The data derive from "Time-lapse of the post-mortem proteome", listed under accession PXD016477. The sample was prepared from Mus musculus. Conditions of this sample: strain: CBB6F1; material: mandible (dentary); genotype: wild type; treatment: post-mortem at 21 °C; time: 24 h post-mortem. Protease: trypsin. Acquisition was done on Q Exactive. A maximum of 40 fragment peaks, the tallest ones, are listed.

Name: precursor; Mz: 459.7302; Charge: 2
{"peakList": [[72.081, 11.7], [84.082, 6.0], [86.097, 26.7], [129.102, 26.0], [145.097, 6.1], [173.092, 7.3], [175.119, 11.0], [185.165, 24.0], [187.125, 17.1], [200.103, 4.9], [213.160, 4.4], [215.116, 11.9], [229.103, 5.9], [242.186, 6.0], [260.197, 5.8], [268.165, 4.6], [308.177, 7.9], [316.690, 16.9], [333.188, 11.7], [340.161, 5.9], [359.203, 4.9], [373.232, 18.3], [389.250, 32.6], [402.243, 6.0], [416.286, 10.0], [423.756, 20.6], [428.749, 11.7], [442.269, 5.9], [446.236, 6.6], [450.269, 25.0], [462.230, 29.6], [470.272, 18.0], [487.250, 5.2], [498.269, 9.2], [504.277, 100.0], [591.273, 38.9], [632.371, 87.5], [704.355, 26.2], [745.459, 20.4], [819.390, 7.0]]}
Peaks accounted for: y1 = 175.119, y3 = 333.188, y4 = 462.230, y5 = 591.273, y6 = 704.355, y7 = 819.390, y2-NH3 = 215.116, imm(V) = 72.081, imm(L/I) = 86.097
Plausible peptides:
* VDLEETGR (confident, 99%)
Modified residues: none; Chemical formula: C37H63N11O16; Theoretical neutral mass: 917.4454 Da; Precursor mass error: +0.5 ppm; Protein: ATP synthase F(1) complex subunit alpha, mitochondrial (Atp5f1a, Q03265); Organism: Mus musculus; Precursor neutral mass: 917.446 Da